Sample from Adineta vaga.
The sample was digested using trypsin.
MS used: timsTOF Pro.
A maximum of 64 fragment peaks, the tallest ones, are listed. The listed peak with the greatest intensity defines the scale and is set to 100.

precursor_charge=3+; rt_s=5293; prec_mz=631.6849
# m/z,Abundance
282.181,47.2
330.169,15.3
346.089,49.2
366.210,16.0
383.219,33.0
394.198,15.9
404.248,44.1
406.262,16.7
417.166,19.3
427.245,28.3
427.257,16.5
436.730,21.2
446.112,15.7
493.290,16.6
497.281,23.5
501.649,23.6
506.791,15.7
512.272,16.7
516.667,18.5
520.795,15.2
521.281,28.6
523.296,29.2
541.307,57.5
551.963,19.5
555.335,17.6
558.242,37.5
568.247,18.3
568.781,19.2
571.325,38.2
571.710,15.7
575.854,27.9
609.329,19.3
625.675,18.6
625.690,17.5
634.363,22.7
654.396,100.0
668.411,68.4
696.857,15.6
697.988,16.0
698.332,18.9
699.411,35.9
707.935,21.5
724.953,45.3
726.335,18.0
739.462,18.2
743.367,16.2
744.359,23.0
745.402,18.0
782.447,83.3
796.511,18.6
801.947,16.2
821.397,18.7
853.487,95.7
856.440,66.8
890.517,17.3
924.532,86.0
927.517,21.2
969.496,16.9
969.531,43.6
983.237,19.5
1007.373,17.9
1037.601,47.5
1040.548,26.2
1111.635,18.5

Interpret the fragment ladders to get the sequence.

The 3+ precursor ion, m/z 631.6849, has neutral mass 1892.033 Da.

y ladder from the C-terminus, baseline water + proton = 19.018:
y? 404.248: +385.230 = a gap, not read here
y? 541.307: +137.059 = H
y? 654.396: +113.089 = L/I
y? 782.447: +128.051 = Q
y? 853.487: +71.040 = A
y? 924.532: +71.045 = A
y? 1037.601: +113.069 = L/I
Final y -> MH+: 855.44 = a gap, not read here

b ions, from the N-terminus, starting at a proton (1.007):
b? 346.089: +345.082 = a gap, not read here
b? 558.242: +212.153 = maybe L/I + V; order not shown
b? 743.367: +185.125 = K(+57.02)
b? 856.440: +113.073 = L/I
b? 969.531: +113.091 = L/I
b? 1040.548: +71.017 = A

The steps fix [gap 345.082][gap 212.153]K[Carbamidomethyl]LLAAQLH[gap 385.230], where a mass stands for residues that they leave open. I and L are not distinguished.

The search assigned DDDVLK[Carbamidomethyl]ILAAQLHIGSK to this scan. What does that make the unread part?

345.082 Da is DDD, whose residues add up to 345.081.
212.153 Da is VL, whose residues add up to 212.152.
385.230 Da is IGSK, whose residues add up to 385.233.
Whole peptide: calculated 1892.037 Da, measured 1892.033.

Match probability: 0.90
Explained peaks:
ion	m/z
b3	346.089
y7-NH3^2	383.219
y4	404.248
y8^2	427.245
b9-NH3^2	512.272
b9^2	520.795
y5-H2O	523.296
y5	541.307
b5	558.242
y11^2	575.854
precursor-H2O^3	625.690
y6	654.396
y12^2	668.411
y13^2	724.953
b6-NH3	726.335
b6	743.367
b13^2	745.402
y7	782.447
b14^2	801.947
y8	853.487
b7	856.440
y9	924.532
b8	969.531
y10	1037.601
b9	1040.548